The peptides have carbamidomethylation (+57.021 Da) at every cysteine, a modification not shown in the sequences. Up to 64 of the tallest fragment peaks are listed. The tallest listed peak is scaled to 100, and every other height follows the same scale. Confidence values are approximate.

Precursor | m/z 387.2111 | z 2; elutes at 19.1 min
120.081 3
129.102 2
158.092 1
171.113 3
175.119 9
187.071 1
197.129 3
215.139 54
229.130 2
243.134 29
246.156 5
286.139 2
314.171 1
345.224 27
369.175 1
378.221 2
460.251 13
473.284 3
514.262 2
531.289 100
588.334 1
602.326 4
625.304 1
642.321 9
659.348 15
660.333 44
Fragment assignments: y1 +R = 175.119; y2 +A = 246.156; y3 +V = 345.224; y4 +D = 460.251; y5 +A = 531.289; y6 +E = 660.333; b2 +LE = 243.134; b3 +A = 314.171; y1-NH3 = 158.092; y2-NH3 = 229.130; y5-NH3 = 514.262; y6-H2O = 642.321; a2 = 215.139; int. VA = 171.113; int. AD = 187.071; int. ADV = 286.139
Best match: LEADVAR [very strong, 99%]
Mods: none | Theoretical neutral mass: 772.4079 Da | Mass error: -0.3 ppm | Matched intensity: 89% | Precursor neutral mass: 772.408 Da | Residues whose order the peaks leave open: none

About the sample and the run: Sample conditions: run type: standard. Note that fragmentation was by HCD. Sample: chemically synthesised peptides.